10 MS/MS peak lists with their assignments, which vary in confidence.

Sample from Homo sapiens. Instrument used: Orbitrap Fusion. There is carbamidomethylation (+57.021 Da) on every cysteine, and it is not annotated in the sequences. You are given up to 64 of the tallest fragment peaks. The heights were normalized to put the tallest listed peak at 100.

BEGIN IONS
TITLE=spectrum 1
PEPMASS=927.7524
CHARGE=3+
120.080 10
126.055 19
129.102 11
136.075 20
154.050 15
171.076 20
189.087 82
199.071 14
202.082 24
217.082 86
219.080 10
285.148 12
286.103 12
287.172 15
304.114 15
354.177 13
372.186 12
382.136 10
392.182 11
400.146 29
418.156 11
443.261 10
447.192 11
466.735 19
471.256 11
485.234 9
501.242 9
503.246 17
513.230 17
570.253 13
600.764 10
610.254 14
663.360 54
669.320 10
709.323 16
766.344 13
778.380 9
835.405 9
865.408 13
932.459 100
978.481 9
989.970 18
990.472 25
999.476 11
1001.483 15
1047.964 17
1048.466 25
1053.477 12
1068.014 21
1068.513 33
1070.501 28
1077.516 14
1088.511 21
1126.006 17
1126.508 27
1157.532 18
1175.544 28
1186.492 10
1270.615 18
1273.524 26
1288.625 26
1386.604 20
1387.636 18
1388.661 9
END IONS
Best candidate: SESGGLGVSMVEYVLSSS[Phospho]PGDSCLRK (very strong)
Residues whose order the peaks leave open: S1-E2, G7-V8, S9-V14, S17-S18, S22-K26
Identified fragments: y(1)-H2O = 129.102, immonium Y = 136.075, a(2) = 189.087, b(2)-H2O = 199.071, internal SGG = 202.082, b(2) = 217.082, internal SM = 219.080, b(3)-H2O = 286.103, b(3) = 304.114, internal VEY = 392.182, b(5)-H2O = 400.146, b(5) = 418.156, internal SMVE = 447.192, y(8)++ = 466.735, y(9)-H3PO4++ = 501.242, b(6)-H2O = 513.230, b(7)-H2O = 570.253, y(5) = 663.360, b(8)-H2O = 669.320, y(6) = 778.380, y(7) = 835.405, y(8) = 932.459, y(9)-H3PO4 = 1001.483, y(18)++ = 1047.964, y(18)++ iso1 = 1048.466, y(10)-H3PO4 = 1088.511, y(20)++ = 1126.006, y(20)++ iso1 = 1126.508, y(11)-H3PO4 = 1175.544, y(10) = 1186.492, y(11) = 1273.524, y(12)-H3PO4 = 1288.625, y(12) = 1386.604

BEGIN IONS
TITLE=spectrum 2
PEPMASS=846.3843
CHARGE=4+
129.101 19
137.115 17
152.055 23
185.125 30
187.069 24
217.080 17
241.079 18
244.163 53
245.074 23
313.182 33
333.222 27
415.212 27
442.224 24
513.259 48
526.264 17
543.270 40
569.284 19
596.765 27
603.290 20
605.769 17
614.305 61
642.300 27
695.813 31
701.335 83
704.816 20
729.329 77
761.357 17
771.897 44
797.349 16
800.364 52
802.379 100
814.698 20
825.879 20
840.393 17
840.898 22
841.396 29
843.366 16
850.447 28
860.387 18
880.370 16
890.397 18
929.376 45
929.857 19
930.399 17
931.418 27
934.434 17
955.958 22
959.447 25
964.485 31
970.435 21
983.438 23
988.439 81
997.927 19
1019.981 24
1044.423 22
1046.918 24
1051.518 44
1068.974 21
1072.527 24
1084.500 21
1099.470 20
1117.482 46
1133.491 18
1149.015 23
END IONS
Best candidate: SDSIR[Label:13C(6)15N(4)]PALNSPVER[Label:13C(6)15N(4)]PSS[Phospho]DQEEGETSAQTER[Label:13C(6)15N(4)] (weak); SDSIR[Label:13C(6)15N(4)]PALNSPVER[Label:13C(6)15N(4)]PS[Phospho]SDQEEGETSAQTER[Label:13C(6)15N(4)] (weak)
Same sequence; the site is what is uncertain.
Identified fragments, assuming the first: y(1) = 185.125, internal EG = 187.069, y(3) = 415.212, b(10)++ = 526.264, y(4) = 543.270, b(5) = 569.284, y(5) = 614.305, y(6) = 701.335, b(14)++ = 771.897, y(7) = 802.379, b(8) = 850.447, y(8) = 931.418, b(18)-H3PO4++ = 955.958, b(9) = 964.485, y(9)-H2O = 970.435, y(9) = 988.439, b(19)-H3PO4++ = 1019.981, b(10) = 1051.518, b(19)++ = 1068.974, b(20)-H3PO4++ = 1084.500, y(10)-H2O = 1099.470, y(10) = 1117.482, b(20)++ = 1133.491, b(21)-H3PO4++ = 1149.015

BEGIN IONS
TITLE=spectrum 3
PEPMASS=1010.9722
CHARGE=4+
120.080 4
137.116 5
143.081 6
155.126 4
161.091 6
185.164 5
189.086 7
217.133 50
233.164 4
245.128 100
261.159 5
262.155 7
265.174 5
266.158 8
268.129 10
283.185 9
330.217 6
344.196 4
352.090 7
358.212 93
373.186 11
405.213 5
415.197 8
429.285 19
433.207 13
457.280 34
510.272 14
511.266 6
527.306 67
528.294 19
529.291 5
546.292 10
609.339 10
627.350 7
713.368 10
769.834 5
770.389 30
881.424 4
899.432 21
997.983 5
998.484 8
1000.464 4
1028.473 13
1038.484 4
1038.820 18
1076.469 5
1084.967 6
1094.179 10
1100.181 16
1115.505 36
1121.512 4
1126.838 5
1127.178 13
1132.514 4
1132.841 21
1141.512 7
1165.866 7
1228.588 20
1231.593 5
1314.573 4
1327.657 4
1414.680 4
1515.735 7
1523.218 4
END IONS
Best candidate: STPFIVPSS[Phospho]PTEQEGR[Label:13C(6)15N(4)]QDK[Label:13C(6)15N(2)]PMDTSVLSEEGGEPFQK[Label:13C(6)15N(2)] (moderate); STPFIVPS[Phospho]SPTEQEGR[Label:13C(6)15N(4)]QDK[Label:13C(6)15N(2)]PMDTSVLSEEGGEPFQK[Label:13C(6)15N(2)] (very weak)
Same sequence; the site is what is uncertain.
Identified fragments, assuming the first: immonium F = 120.080, y(1)-H2O = 137.116, y(1) = 155.126, a(2) = 161.091, b(2) = 189.086, internal PF-CO = 217.133, internal FI-CO = 233.164, internal PF = 245.128, internal FI = 261.159, y(2)-H2O = 265.174, y(2)-NH3 = 266.158, b(3)-H2O = 268.129, y(2) = 283.185, internal PSS[Phospho] = 352.090, internal PFI = 358.212, internal PFQ = 373.186, a(4) = 405.213, b(4)-H2O = 415.197, b(4) = 433.207, internal PFIV = 457.280, y(4) = 527.306, b(5) = 546.292, b(6)-H2O = 627.350, y(6) = 713.368, y(7) = 770.389, y(8) = 899.432, y(18)++ = 997.983, y(18)++ iso1 = 998.484, y(9) = 1028.473, y(10) = 1115.505, y(30)+++ = 1132.841, y(31)+++ = 1165.866, y(11) = 1228.588, y(12) = 1327.657, y(13) = 1414.680, y(14) = 1515.735, y(27)++ = 1523.218

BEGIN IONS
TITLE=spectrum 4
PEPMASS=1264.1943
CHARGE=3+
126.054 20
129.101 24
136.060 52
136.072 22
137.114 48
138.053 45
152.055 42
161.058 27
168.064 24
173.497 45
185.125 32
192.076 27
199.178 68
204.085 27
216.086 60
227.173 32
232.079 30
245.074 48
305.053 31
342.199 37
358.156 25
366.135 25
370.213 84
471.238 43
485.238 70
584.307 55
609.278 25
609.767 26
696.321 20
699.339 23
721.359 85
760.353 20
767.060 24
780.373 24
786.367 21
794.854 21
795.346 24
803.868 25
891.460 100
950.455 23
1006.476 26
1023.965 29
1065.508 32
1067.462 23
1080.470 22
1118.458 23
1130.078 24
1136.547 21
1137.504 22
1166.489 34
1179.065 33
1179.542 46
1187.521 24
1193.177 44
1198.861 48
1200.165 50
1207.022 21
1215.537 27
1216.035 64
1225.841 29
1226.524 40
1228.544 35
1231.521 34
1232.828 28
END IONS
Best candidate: no reliable match

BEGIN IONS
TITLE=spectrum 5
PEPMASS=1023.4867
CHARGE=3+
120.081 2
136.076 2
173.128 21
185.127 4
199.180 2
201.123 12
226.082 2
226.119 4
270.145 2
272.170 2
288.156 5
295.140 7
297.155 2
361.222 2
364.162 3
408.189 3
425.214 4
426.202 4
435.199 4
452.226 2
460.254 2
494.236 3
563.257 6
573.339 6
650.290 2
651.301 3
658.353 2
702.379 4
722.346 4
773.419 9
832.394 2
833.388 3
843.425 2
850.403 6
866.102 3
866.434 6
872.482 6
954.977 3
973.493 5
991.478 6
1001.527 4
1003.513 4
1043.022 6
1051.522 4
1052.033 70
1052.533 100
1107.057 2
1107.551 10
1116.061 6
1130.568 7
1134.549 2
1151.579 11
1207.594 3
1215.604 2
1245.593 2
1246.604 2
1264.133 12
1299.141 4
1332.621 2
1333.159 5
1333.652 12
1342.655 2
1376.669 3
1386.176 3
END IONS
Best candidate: SLSSS[Phospho]PQAQPPR[Label:13C(6)15N(4)]PAELSDEEVAELFQR[Label:13C(6)15N(4)] (moderate); SLSS[Phospho]SPQAQPPR[Label:13C(6)15N(4)]PAELSDEEVAELFQR[Label:13C(6)15N(4)] (very weak)
Same sequence; the site is what is uncertain.
Identified fragments, assuming the first: immonium F = 120.081, a(2) = 173.128, y(1) = 185.127, b(2) = 201.123, internal PQ = 226.119, b(3)-H2O = 270.145, b(3) = 288.156, internal PQA = 297.155, internal PPR[Label:13C(6)15N(4)] = 361.222, internal PQAQ = 425.214, y(3) = 460.254, y(4) = 573.339, internal PPR[Label:13C(6)15N(4)]PAE = 658.353, y(5) = 702.379, y(6) = 773.419, y(7) = 872.482, y(16)++ = 954.977, y(8) = 1001.527, y(17)++ = 1003.513, y(18)-H2O++ = 1043.022, y(18)++ = 1052.033, y(18)++ iso1 = 1052.533, y(19)-H2O++ = 1107.057, y(19)-NH3++ = 1107.551, y(19)++ = 1116.061, y(9) = 1130.568, y(20)++ = 1151.579, y(21)++ = 1215.604, y(10) = 1245.593, y(10) iso1 = 1246.604, y(22)++ = 1264.133, y(11) = 1332.621

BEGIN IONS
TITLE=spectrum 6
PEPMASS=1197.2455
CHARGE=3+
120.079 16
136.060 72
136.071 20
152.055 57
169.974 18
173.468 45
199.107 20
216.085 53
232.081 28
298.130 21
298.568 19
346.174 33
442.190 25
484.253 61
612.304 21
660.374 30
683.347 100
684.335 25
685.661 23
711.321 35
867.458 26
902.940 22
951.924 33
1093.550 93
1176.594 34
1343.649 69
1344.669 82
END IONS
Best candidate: unknown

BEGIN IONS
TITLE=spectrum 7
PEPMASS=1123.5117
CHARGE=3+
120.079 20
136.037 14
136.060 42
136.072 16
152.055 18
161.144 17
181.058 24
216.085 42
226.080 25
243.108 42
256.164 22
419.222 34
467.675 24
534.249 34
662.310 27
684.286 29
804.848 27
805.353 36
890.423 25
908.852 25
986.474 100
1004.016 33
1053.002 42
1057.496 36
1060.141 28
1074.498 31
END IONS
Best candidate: unidentified

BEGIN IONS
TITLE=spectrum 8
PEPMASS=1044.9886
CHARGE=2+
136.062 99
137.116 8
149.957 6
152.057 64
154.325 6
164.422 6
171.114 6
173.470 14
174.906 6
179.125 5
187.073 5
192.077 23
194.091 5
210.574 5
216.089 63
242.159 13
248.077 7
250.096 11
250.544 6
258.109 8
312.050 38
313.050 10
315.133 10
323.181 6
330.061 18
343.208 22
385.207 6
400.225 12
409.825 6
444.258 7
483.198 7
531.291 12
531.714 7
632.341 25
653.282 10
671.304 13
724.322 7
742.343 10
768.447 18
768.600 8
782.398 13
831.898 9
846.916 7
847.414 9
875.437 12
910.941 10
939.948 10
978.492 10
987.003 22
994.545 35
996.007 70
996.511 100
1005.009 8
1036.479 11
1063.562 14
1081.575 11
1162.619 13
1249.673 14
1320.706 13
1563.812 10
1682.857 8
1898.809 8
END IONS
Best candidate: LGAGEGGEASVS[Phospho]PEK[Label:13C(6)15N(2)]TSTTSK[Label:13C(6)15N(2)] (strong); LGAGEGGEAS[Phospho]VSPEK[Label:13C(6)15N(2)]TSTTSK[Label:13C(6)15N(2)] (very weak)
Same sequence; the site is what is uncertain.
Residues whose order the peaks leave open: L1-G2, A3-E8, S10-S12, P13-E14, T19-K21
Identified fragments, assuming the first: y(1)-H2O = 137.116, b(2) = 171.114, internal AGE = 258.109, internal GAGE = 315.133, y(3) = 343.208, y(4) = 444.258, y(5) = 531.291, y(6) = 632.341, b(8) = 671.304, b(9)-H2O = 724.322, b(9) = 742.343, y(7) = 768.447, y(16)-H3PO4++ = 782.398, y(17)-H3PO4++ = 846.916, y(17)-H3PO4++ iso1 = 847.414, b(19)-H3PO4++ = 875.437, y(19)-H3PO4++ = 910.941, y(9) = 994.545, parent-H3PO4++ = 996.007, parent-H3PO4++ iso1 = 996.511, parent-NH3++ = 1036.479, y(10)-H3PO4 = 1063.562, y(12)-H3PO4 = 1249.673, y(13)-H3PO4 = 1320.706, y(16)-H3PO4 = 1563.812

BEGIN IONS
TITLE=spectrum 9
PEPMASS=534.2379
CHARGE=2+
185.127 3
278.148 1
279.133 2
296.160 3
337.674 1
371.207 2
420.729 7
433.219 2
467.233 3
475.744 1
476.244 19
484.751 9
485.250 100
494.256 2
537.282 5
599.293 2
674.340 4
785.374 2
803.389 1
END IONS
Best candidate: ER[Label:13C(6)15N(4)]HPS[Phospho]WR[Label:13C(6)15N(4)] (very strong)
Residues whose order the peaks leave open: E1-R2, P4-S5
Identified fragments: y(1) = 185.127, b(2)-H2O = 278.148, b(2)-NH3 = 279.133, b(2) = 296.160, y(5)-H3PO4++ = 337.674, y(2) = 371.207, y(6)-H3PO4++ = 420.729, b(3) = 433.219, parent-H3PO4++ = 485.250, y(4)-H3PO4 = 537.282, b(5)-H3PO4 = 599.293, y(5)-H3PO4 = 674.340, b(6)-H3PO4 = 785.374

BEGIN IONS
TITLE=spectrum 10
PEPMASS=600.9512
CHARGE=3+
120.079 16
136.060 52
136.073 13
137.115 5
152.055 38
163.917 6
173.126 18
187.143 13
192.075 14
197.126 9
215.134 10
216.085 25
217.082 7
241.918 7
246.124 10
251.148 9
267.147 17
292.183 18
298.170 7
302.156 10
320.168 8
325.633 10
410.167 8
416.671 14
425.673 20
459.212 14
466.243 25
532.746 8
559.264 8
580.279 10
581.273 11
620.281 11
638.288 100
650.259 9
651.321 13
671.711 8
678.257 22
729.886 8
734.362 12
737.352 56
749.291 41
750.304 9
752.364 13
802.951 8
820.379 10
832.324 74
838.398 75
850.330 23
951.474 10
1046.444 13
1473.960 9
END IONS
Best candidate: HLS[Phospho]PYATLTVGDSSHK[Label:13C(6)15N(2)] (very strong)
Residues whose order the peaks leave open: H1-L2, S3-Y5, H15-K16
Identified fragments: immonium Y = 136.073, y(1)-H2O = 137.115, internal TL-CO = 187.143, internal TL-H2O = 197.126, internal TL = 215.134, b(2) = 251.148, y(2) = 292.183, b(3)-H3PO4 = 320.168, b(7)-H2O++ = 416.671, b(7)++ = 425.673, y(4) = 466.243, b(9)++ = 532.746, b(5)-H3PO4 = 580.279, y(5) = 581.273, y(6)-H2O = 620.281, y(6) = 638.288, a(5) = 650.259, b(6)-H3PO4 = 651.321, b(5) = 678.257, y(7) = 737.352, b(6) = 749.291, b(6) iso1 = 750.304, b(7)-H3PO4 = 752.364, y(8)-H2O = 820.379, b(7)-H2O = 832.324, y(8) = 838.398, b(7) = 850.330, y(9) = 951.474, b(9)-H2O = 1046.444